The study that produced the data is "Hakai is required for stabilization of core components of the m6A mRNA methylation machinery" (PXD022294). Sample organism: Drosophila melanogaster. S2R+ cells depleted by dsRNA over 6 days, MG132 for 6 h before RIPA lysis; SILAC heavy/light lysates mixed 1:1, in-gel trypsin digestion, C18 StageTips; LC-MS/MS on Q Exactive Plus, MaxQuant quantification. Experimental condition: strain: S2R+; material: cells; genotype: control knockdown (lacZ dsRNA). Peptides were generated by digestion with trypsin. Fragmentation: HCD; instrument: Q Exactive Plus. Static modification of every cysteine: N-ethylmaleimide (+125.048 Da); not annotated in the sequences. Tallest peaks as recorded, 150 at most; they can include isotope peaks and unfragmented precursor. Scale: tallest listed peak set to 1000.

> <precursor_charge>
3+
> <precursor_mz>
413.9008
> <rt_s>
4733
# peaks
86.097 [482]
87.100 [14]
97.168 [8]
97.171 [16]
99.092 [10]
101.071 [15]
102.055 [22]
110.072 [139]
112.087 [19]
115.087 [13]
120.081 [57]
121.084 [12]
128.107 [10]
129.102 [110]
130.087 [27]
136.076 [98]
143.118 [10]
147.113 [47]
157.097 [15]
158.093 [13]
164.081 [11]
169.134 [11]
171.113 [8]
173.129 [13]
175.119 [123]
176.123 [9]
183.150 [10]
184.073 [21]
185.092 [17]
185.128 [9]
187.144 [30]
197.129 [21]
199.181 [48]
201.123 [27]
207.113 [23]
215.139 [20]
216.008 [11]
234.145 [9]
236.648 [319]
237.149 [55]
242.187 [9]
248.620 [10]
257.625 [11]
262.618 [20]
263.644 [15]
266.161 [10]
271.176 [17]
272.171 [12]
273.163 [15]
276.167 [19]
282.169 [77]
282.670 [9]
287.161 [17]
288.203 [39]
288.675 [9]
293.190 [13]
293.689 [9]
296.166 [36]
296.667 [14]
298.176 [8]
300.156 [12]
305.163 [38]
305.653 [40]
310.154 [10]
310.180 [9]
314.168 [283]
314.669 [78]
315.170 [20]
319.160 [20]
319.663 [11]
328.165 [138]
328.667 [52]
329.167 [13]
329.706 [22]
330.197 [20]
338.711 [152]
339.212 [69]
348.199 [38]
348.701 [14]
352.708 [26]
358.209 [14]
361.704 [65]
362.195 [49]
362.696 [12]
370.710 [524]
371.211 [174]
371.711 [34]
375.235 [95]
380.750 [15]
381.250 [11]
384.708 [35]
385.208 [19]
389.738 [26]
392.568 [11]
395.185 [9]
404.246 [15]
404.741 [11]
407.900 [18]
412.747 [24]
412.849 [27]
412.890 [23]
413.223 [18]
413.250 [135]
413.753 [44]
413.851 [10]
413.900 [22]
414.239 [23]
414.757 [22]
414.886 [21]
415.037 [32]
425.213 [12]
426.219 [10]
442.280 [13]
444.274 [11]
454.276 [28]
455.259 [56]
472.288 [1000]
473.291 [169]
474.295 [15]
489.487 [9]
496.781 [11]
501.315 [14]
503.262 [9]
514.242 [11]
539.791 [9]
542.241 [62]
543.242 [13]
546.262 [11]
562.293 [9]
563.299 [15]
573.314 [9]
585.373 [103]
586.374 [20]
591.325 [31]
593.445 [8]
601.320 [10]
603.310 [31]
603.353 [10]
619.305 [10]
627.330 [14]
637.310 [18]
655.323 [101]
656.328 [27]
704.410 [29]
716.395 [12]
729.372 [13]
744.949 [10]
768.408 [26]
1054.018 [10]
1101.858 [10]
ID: HKM[+15.9949]ELLPSIR
Probability correct: 0.99
Runners-up: n/a
Modifications: oxidation on M3
Molecular formula: C54H94N16O15S
Theoretical neutral mass: 1238.6805 Da
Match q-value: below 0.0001
Precursor neutral mass: 1238.681 Da
Residues the ladder does not order: H1-K2, M3-E4
Fragment matches: {"175.12": "y1", "288.20": "y2", "375.24": "y3", "472.29": "y4", "236.65": "y4(2+)", "585.37": "y5", "293.19": "y5(2+)", "266.16": "b2", "542.24": "b4", "655.32": "b5", "328.17": "b5(2+)", "768.41": "b6", "384.71": "b6(2+)", "158.09": "y1-NH3", "271.18": "y2-NH3", "358.21": "y3-NH3", "454.28": "y4-H2O", "455.26": "y4-NH3", "395.19": "b3-H2O", "262.62": "b4-H2O(2+)", "591.33": "b5-CH4SO", "637.31": "b5-H2O", "319.16": "b5-H2O(2+)", "704.41": "b6-CH4SO", "514.24": "a4", "627.33": "a5", "392.57": "p-CH4SO(3+)", "407.90": "p-H2O(3+)", "413.90": "p(3+)", "157.10": "internal PS-CO", "173.13": "internal SI-CO", "185.09": "internal PS", "201.12": "internal SI", "298.18": "internal LPS", "86.10": "imm. L/I", "102.06": "imm. E", "110.07": "imm. H", "112.09": "imm. R-NH3", "87.10": "imm. L/I 13C", "176.12": "y1 13C", "237.15": "y4(2+) 13C", "293.69": "y5(2+) 13C", "319.66": "b5-H2O(2+) 13C", "328.67": "b5(2+) 13C", "329.17": "b5(2+) 13C2", "385.21": "b6(2+) 13C", "414.24": "p(3+) 13C", "473.29": "y4 13C", "474.30": "y4 13C2", "543.24": "b4 13C", "586.37": "y5 13C", "656.33": "b5 13C"}